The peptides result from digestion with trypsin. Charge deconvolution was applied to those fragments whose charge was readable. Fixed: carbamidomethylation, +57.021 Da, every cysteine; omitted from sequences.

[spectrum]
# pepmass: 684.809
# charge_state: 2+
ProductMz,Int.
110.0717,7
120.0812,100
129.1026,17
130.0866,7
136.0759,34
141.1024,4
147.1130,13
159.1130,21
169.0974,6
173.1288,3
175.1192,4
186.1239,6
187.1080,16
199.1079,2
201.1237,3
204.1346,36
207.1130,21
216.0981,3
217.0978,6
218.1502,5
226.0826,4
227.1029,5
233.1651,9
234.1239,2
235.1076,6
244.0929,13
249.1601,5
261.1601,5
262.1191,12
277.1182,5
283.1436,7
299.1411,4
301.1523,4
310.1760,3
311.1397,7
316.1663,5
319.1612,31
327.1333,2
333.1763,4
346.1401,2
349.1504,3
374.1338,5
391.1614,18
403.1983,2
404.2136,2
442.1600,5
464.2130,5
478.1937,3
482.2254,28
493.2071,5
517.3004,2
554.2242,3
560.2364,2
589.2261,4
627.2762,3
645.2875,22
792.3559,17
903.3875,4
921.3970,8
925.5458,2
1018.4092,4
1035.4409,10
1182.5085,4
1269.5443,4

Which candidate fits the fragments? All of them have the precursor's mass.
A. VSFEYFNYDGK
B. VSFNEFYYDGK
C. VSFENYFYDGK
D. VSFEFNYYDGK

Option: B; peptide: VSFNEFYYDGK. b and y ions with a match: 8 for A, 11 for B, 9 for C and 9 for D.

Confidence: 0.99
Peaks accounted for: 120.0812 is F immonium | 129.1026 is y1-18 | 130.0866 is y1-17 | 136.0759 is Y immonium | 147.1130 is y1 | 159.1130 is a2 | 169.0974 is b2-18 | 186.1239 is y2-18 | 187.1080 is b2 | 204.1346 is y2 | 207.1130 is int SF-28 | 216.0981 is int NE-28 | 217.0978 is int SF-18 | 226.0826 is int NE-18 | 234.1239 is int FN-28 | 235.1076 is int SF | 244.0929 is int NE | 262.1191 is int FN | 277.1182 is int EF | 283.1436 is int FY-28 | 299.1411 is int YY-28 | 301.1523 is y3-18 | 311.1397 is int FY | 316.1663 is b3-18 | 319.1612 is y3 | 327.1333 is int YY | 349.1504 is int SFN | 391.1614 is int FNE | 442.1600 is int YYD | 464.2130 is y4-18 | 478.1937 is int SFNE | 482.2254 is y4 | 554.2242 is int NEFY | 560.2364 is b5-17 | 589.2261 is int FYYD | 627.2762 is y5-18 | 645.2875 is y5 | 792.3559 is y6 | 903.3875 is y7-18 | 921.3970 is y7 | 1018.4092 is y8-17 | 1035.4409 is y8 | 1182.5085 is y9 | 1269.5443 is y10